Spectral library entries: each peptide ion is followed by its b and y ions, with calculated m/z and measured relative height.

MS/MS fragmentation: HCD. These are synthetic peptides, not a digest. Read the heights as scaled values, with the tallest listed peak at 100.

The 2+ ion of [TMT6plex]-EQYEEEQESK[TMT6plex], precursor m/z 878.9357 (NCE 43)
(359.2128;100) (b1); (376.2757;38) (y1); (463.3078;66) (y2); (487.2714;89) (b2); (592.3503;25) (y3)
(650.3347;31) (b3); (720.4089;20) (y4); (779.3773;44) (b4); (849.4515;11) (y5); (908.4199;28) (b5)
(978.4941;10) (y6); (1037.4625;27) (b6); (1107.5367;6) (y7); (1165.5211;8) (b7); (1270.6001;4) (y8)
(1294.5636;4) (b8); (1381.5957;3) (b9)

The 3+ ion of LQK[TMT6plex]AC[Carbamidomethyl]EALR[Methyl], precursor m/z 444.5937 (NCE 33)
(189.1346;19) (y1); (242.1499;13) (b2); (300.2076;24) (b3++); (302.2187;5) (y2); (331.6682;4) (y5++)
(335.7261;2) (b4++); (373.2558;13) (y3); (502.2984;22) (y4); (545.8157;100) (y7++); (599.4078;3) (b3)
(609.8450;26) (y8++); (662.3290;24) (y5); (670.4449;2) (b4); (733.3661;23) (y6)

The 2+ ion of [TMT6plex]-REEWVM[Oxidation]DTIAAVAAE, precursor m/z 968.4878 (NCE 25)
(148.0604;4) (y1); (219.0975;5) (y2); (290.1347;4) (y3); (389.2031;4) (y4); (460.2402;3) (y5)
(515.3139;1) (b2); (531.2773;2) (y6); (596.2869;11) (b7++); (644.3614;5) (y7); (646.8108;4) (b8++)
(703.3528;12) (b9++); (738.8713;24) (b10++); (745.4091;3) (y8); (774.3899;82) (b11++); (823.9241;100) (b12++)
(830.4358;1) (b4); (859.4427;98) (b13++); (860.4360;1) (y9); (894.9612;53) (b14++); (929.5042;3) (b5)
(1191.5665;5) (b7); (1405.6984;1) (b9); (1476.7355;2) (b10)

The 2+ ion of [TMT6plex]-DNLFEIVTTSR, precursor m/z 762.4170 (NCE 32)
(175.1190;73) (y1); (262.1510;18) (y2); (345.1971;100) (b1); (363.1987;9) (y3); (459.2401;45) (b2)
(464.2463;27) (y4); (563.3148;18) (y5); (572.3242;64) (b3); (676.3988;55) (y6); (719.3926;36) (b4)
(805.4414;27) (y7); (848.4351;100) (b5); (952.5098;36) (y8); (961.5192;55) (b6); (1060.5876;36) (b7)
(1065.5939;18) (y9); (1161.6353;9) (b8); (1179.6368;36) (y10)

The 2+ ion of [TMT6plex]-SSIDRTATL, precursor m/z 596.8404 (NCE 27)
(132.1019;4) (y1); (233.1496;36) (y2); (317.2022;21) (b1); (394.7268;36) (b5++); (395.2269;11) (y7++)
(404.2343;7) (b2); (445.2507;14) (b6++); (480.7692;21) (b7++); (531.2931;61) (b8++); (561.3355;100) (y5)
(632.3453;96) (b4); (789.4465;7) (y7); (876.4785;18) (y8)

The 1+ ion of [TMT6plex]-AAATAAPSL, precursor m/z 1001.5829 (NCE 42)
(219.1339;7) (y2); (301.2073;70) (b1); (316.1867;9) (y3); (372.2444;86) (b2); (443.2816;93) (b3)
(544.3292;100) (b4); (615.3663;39) (b5); (686.4034;6) (b6)

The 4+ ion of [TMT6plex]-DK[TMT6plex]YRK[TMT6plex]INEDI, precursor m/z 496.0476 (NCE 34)
(132.1019;100) (y1); (247.1288;50) (y2); (345.1971;50) (b1); (351.7312;50) (b2++); (433.2628;50) (b3++)
(546.3311;100) (y9+++); (617.3628;50) (b9+++)

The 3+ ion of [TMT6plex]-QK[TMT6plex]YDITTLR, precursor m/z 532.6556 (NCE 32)
(175.1190;44) (y1); (358.2470;9) (b2++); (439.7787;3) (b3++); (490.2984;6) (y4); (497.2921;100) (b4++)
(553.8342;15) (b5++); (603.3824;41) (y5); (604.3580;29) (b6++); (619.8690;12) (y8++); (654.8818;38) (b7++)
(711.4238;24) (b8++); (718.4094;6) (y6); (881.4727;6) (y7)

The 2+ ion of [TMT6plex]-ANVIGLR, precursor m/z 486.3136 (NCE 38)
(175.1190;100) (y1); (288.2030;5) (y2); (301.2073;14) (b1); (345.2245;5) (y3); (415.2502;42) (b2)
(458.3085;10) (y4); (514.3187;85) (b3); (557.3770;8) (y5); (627.4027;31) (b4); (671.4199;15) (y6)
(684.4242;71) (b5); (797.5082;15) (b6)

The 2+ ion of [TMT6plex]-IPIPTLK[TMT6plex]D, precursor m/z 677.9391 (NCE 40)
(343.2543;100) (b1); (401.7472;7) (y5++); (440.3070;12) (b2); (491.3027;21) (y2); (553.3911;14) (b3)
(604.3867;14) (y3); (611.4204;1) (b7++); (705.4344;7) (y4); (751.4915;1) (b5); (802.4872;79) (y5)
(915.5712;4) (y6); (1012.6240;29) (y7)

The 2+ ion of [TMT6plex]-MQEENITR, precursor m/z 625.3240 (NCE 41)
(175.1190;100) (y1); (276.1666;18) (y2); (361.2107;44) (b1); (389.2507;8) (y3); (489.2693;40) (b2)
(503.2936;37) (y4); (618.3119;50) (b3); (632.3362;26) (y5); (747.3544;64) (b4); (761.3788;11) (y6)
(861.3974;100) (b5); (889.4374;19) (y7); (974.4814;10) (b6)